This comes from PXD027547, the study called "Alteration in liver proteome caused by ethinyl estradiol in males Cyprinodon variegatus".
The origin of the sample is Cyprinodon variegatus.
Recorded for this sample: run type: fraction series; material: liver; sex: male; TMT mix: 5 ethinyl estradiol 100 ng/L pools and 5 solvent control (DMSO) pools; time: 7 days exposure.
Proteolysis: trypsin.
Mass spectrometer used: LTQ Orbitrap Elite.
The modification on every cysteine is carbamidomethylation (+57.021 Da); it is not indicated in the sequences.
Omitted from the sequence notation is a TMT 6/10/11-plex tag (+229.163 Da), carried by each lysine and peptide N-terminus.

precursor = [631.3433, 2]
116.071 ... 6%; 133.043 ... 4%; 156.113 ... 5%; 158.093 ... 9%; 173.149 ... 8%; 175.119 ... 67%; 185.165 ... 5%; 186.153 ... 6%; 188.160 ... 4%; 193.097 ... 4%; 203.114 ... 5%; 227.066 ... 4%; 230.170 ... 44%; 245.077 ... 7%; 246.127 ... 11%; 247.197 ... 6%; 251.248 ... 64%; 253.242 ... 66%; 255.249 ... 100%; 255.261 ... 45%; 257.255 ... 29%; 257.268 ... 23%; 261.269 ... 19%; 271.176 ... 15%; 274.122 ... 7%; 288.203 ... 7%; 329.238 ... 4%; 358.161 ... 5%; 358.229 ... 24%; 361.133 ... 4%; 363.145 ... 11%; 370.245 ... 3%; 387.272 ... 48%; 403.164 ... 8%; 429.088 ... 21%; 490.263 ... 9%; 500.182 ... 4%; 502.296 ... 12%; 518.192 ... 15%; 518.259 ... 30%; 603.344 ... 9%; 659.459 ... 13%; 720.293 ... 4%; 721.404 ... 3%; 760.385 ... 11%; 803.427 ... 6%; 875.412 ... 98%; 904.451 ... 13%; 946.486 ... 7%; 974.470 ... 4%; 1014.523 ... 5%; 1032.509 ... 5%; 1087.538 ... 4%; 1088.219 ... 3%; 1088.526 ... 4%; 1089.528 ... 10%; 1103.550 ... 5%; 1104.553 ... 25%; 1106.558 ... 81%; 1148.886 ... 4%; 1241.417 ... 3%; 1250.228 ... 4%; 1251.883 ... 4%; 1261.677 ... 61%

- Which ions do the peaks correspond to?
  y1 +R (175.119) | y2 +I (288.203) | y3 +V (387.272) | y4 +D (502.296) | y7 +CIE (904.451) | b1 +Q (358.229) | b2 +C (518.259) | b4 +IE (760.385) | b5 +D (875.412) | y1-17 (158.093) | y2-17 (271.176) | y3-17 (370.245) | a2 (490.263) | a3 (603.344) | prec (1261.677) | IED internal (358.161) | CIE internal (403.164) | CIED internal (518.192) | C(cam) immonium (133.043) | whole tag (230.170)

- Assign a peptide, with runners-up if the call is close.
  QCIEDVIR (0.99)

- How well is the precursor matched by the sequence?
  Taking 631.3422 as the calculated m/z, the error equals +1.7 ppm.